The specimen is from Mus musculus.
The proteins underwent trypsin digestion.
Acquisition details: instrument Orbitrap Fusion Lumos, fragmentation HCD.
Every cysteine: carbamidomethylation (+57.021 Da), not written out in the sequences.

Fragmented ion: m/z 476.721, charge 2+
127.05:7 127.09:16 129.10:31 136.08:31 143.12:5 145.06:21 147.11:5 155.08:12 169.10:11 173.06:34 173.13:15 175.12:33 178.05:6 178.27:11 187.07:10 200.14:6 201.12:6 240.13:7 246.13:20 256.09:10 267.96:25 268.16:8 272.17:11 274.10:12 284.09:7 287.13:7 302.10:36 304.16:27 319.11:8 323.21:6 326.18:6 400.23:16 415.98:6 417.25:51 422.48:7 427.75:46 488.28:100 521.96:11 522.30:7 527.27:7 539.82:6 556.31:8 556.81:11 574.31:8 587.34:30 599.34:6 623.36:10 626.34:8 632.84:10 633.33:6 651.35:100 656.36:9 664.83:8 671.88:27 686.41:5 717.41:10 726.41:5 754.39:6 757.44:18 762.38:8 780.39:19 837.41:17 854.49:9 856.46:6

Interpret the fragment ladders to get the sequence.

In neutral form, the 2+ precursor at m/z 476.721 has a mass of 951.427 Da.

y series read C-terminus first; origin at water plus a proton (19.018):
y1 175.12: +156.10 = R
y2 304.16: +129.04 = E
y3 417.25: +113.09 = L/I
y4 488.28: +71.03 = A
y5 651.35: +163.07 = Y
y6 780.39: +129.04 = E
y7 837.41: +57.02 = G
Mass difference, last y ion to MH+: 115.02 = tentatively D

b ions, from the N-terminus, starting at a proton (1.007):
b2 173.06: +172.05 = a gap consistent with D + G
b3 302.10: +129.04 = E

That gives [115.02 Da]GEYALER; these steps do not settle the rest. I and L are not distinguished.

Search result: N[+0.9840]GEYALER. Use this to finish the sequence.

- N[+0.9840]: calculated 115.027, observed 115.02
Peptide mass: 951.430 Da (calculated).

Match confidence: 0.99
Ion assignments:
136.08,Y immonium
145.06,a2
173.06,b2
175.12,y1
187.07,int. GE
274.10,a3
284.09,b3-H2O
287.13,y2-NH3
302.10,b3
304.16,y2
326.18,y5++
417.25,y3
488.28,y4
633.33,y5-H2O
651.35,y5
762.38,y6-H2O
780.39,y6
837.41,y7